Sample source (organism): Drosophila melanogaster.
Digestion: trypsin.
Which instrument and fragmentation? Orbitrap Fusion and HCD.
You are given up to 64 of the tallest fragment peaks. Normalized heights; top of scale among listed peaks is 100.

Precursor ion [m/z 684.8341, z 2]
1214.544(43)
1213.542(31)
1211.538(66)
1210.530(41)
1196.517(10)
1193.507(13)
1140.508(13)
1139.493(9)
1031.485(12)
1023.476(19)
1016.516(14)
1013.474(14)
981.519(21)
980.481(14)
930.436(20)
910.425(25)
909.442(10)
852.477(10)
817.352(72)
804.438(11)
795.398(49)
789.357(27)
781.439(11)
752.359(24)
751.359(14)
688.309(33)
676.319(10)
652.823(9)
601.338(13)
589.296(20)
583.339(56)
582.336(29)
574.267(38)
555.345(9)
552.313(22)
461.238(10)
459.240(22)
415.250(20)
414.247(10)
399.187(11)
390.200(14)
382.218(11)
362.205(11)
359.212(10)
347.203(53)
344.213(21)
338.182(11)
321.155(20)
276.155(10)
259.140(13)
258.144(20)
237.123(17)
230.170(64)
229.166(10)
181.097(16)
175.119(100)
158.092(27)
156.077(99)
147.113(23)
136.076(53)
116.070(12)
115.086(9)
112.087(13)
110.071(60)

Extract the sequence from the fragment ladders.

With m/z 684.8341 and charge 2+, the precursor has a neutral mass of 1367.654 Da.

y series, C-terminal residue first, counted from water plus a proton (19.018):
y1 175.119: +156.101 = R
y2 338.182: +163.063 = Y
y4 552.313: +214.131 = maybe L/I + T; order not shown
y6 795.398: +243.085 = maybe D + Q, or E + N, or G + W; order not shown
y7 910.425: +115.027 = D
Spacing between the final y ion and MH+: 458.24 = maybe D + N, after taking off the terminal +229.16; order not shown

Reading from the N-terminal end, the b series starts at a proton (1.007):
b1 344.213: +343.206 = N with the terminal +229.16
b2 459.240: +115.027 = D
b3 574.267: +115.027 = D
b4 688.309: +114.042 = N
b5 817.352: +129.043 = E
b6 930.436: +113.084 = L/I
b7 1031.485: +101.049 = T
Last b ion to whole peptide (MH+, less water): 319.17 = maybe R + Y; order not shown

The peptide [TMT6plex]-NDDNELTYR is the match, with a theoretical mass of 1367.652 Da. These steps cannot tell L from I.

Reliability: 99%
Matched peaks:
ion	m/z
R-NH3 immonium	112.09
Y immonium	136.08
y1-NH3	158.09
y1	175.12
tag ion	230.17
y2-NH3	321.16
y2	338.18
b1	344.21
b2	459.24
y4	552.31
b3	574.27
parent-NH3++	676.32
b4	688.31
a5	789.36
y6	795.40
b5	817.35
y7	910.43
b6	930.44
b7-H2O	1013.47
b7	1031.49